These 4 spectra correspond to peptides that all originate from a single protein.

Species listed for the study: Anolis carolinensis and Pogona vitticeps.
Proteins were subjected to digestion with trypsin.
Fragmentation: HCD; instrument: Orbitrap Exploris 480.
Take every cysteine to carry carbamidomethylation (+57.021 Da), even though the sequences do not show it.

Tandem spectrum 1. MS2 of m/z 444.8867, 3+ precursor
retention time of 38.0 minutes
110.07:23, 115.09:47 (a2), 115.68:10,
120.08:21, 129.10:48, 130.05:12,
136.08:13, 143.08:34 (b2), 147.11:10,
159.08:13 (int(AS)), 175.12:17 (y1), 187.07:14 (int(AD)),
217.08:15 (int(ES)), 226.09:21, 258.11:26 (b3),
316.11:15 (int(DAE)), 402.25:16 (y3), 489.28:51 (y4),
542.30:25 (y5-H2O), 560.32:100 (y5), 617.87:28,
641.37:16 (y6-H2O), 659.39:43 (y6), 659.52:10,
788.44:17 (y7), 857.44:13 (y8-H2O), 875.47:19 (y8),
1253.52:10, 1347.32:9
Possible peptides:
* AADAESEVASLNR, 99%

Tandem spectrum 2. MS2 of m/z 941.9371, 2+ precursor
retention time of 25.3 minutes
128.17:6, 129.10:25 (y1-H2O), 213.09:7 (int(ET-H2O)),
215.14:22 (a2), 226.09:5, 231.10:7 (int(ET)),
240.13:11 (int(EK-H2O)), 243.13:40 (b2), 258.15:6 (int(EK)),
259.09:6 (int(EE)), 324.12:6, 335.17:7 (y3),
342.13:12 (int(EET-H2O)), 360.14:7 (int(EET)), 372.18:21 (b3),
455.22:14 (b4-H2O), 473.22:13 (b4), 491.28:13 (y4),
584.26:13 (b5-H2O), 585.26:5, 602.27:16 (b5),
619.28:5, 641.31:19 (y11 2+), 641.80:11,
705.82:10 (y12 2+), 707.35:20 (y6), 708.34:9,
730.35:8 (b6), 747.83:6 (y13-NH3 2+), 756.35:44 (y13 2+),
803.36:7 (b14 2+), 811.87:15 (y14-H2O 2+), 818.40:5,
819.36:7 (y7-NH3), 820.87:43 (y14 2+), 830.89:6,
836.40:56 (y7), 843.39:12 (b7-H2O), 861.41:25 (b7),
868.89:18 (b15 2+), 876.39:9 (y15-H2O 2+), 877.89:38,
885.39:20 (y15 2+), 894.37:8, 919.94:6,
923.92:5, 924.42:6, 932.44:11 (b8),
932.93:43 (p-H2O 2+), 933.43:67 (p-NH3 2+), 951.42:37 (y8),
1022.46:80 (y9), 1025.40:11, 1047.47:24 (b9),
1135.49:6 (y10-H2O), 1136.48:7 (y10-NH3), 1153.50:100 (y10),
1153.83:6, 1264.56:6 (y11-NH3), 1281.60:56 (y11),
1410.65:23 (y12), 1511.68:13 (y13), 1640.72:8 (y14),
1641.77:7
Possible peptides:
* LEETEKMADESERGMK, 99%

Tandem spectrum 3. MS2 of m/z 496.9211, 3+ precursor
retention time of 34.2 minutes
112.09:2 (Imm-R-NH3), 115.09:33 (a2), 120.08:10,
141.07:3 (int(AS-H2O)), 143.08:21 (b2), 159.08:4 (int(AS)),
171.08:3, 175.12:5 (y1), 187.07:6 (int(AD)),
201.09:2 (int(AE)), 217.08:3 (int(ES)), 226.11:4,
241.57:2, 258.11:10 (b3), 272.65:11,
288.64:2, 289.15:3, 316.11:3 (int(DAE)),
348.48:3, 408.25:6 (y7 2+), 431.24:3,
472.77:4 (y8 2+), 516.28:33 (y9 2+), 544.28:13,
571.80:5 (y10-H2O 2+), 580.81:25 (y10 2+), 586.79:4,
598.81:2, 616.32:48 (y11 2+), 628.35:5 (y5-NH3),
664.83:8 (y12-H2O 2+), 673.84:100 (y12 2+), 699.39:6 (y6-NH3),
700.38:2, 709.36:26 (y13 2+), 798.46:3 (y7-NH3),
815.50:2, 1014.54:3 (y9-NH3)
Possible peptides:
* AADAESEVASLNRR, 99%

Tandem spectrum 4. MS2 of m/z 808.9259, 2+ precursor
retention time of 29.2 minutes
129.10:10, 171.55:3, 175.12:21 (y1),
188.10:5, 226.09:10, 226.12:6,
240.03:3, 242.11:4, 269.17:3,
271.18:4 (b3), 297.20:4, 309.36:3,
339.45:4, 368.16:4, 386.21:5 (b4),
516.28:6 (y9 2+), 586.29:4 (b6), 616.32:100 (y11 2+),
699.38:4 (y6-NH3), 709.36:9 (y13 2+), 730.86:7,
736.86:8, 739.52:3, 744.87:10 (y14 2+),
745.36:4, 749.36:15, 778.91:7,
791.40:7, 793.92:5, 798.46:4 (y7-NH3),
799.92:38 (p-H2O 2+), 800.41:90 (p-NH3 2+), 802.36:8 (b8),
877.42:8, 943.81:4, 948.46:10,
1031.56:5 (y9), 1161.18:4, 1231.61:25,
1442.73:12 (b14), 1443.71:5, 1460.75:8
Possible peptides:
* KAADAESEVASLNRR, 99%

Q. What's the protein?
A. Tropomyosin beta chain isoform X1 (TPM2, A0ABM5FUY5, Pogona vitticeps).

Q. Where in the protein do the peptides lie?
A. KAADAESEVASLNRR (77-91), AADAESEVASLNR (78-90), AADAESEVASLNRR (78-91), LEETEKMADESERGMK (113-128).

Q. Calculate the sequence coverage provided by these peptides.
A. 11% of the sequence (31 out of 284 residues).